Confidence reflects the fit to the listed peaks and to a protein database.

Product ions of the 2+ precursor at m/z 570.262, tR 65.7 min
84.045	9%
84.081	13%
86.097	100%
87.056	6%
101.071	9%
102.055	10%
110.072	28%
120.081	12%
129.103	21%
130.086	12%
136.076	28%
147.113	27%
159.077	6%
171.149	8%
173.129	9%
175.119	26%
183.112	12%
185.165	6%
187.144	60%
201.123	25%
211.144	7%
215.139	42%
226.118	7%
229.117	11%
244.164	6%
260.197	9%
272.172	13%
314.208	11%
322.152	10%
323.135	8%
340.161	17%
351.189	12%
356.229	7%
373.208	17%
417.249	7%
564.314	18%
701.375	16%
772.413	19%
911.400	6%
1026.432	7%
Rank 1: LDDYEDELK (prob. 98%)
Molecular formula: C49H74N10O21; Protein match: ALG-1 (ain-2, H2KY58); Organism: Caenorhabditis elegans; Order taken from the database: D3-E7
Fragment ions: Imm-L/I = 86.097, Imm-Y = 136.076, y1 = 147.113, a2 = 201.123, y1-H2O = 129.103, Imm-K-NH3 = 84.081, y1-NH3 = 130.086, b2 = 229.117, Imm-E = 102.055, y2 = 260.197, Imm-E-H2O = 84.045, y8 = 1026.432, y7 = 911.400

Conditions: The study's record names Caenorhabditis elegans and Homo sapiens. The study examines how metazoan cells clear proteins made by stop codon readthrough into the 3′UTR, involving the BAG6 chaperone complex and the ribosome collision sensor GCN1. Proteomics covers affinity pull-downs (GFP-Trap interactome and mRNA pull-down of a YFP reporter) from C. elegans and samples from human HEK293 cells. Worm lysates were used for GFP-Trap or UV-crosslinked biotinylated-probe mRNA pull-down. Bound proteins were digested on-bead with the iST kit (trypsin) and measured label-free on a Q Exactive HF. Digestion was done with trypsin. Instrument: Q Exactive HF (fragmentation by HCD).